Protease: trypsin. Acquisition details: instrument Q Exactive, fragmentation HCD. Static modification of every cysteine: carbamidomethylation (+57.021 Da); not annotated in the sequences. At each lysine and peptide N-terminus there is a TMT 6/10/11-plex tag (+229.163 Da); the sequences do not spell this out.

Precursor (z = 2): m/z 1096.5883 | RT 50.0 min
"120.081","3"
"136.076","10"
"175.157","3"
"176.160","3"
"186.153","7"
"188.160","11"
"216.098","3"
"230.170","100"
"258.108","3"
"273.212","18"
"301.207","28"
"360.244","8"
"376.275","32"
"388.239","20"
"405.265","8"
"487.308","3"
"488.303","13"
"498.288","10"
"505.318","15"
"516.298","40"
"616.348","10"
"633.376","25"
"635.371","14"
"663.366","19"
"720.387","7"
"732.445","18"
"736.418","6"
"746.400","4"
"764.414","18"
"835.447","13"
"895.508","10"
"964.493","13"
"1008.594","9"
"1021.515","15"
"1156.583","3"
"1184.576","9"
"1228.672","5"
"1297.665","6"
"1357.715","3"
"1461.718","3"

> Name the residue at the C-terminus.
K, that is, lysine.

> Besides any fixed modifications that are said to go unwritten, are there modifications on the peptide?
No modifications to list.

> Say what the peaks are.
376.28  y1
505.32  y2
633.38  y3
732.45  y4
895.51  y5
1008.59  y6
1228.67  y8
1357.72  y9
301.21  b1
388.24  b2
516.30  b3
663.37  b4
764.41  b5
835.45  b6
964.49  b7
1021.52  b8
1184.58  b9
1297.67  b10
487.31  y2-H2O
616.35  y3-NH3
498.29  b3-H2O
746.40  b5-H2O
273.21  a1
360.24  a2
488.30  a3
635.37  a4
736.42  a5
1156.58  a9
216.10  internal SQ
258.11  internal QE
120.08  imm(F)
136.08  imm(Y)
230.17  intact tag

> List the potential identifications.
ASQFTAEGYLYVQEK, very strong, 99%

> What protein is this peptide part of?
Rho GTPase-activating protein 10 (Arhgap10, Q6Y5D8), residues 263 to 277.